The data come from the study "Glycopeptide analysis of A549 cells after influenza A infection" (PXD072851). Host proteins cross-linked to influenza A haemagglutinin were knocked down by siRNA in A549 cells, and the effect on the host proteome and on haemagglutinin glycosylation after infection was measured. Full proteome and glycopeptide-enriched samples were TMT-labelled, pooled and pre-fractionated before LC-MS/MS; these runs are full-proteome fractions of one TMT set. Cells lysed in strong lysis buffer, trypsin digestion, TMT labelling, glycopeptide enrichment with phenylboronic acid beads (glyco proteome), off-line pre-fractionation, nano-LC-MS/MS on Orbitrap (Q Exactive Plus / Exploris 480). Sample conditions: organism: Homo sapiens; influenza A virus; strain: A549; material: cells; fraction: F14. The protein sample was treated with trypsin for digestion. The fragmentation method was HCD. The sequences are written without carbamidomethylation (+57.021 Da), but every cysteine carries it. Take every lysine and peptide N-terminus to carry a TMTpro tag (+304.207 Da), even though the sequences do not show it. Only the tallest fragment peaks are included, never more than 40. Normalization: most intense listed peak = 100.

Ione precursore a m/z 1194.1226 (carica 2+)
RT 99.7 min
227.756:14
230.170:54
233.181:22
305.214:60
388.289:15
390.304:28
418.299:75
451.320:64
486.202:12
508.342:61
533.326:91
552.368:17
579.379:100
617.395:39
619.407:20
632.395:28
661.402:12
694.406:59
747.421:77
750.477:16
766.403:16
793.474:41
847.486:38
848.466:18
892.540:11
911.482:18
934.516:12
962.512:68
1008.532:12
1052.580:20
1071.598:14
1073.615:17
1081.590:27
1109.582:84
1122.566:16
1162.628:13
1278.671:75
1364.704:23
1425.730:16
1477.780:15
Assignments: y1+ at 451.320, y2+ at 508.342, y3+ at 579.379, y4+ at 694.406, y5+ at 793.474, y6+ at 892.540, y7+ at 1052.580, y9+ at 1278.671, y10+ at 1425.730, b1+ at 418.299, b2+ at 533.326, b3+ at 632.395, b4+ at 747.421, b5+ at 848.466, b6+ at 962.512, b7+ at 1109.582, a1+ at 390.304, a6+ at 934.516, a7+ at 1081.590, internal PECV at 486.202, cleaved tag at 305.214
Ranked matches:
#1 IDVDTNFPECVVDAGK (prob. 99%)
Elemental formula: C92[13C]14H169N21[15N]4O34S
Precursor mass error: -1.2 ppm
Intensity explained: 72%
Backbone bonds with an ion: 14 of 15
Stretches of unproven order: P8-E9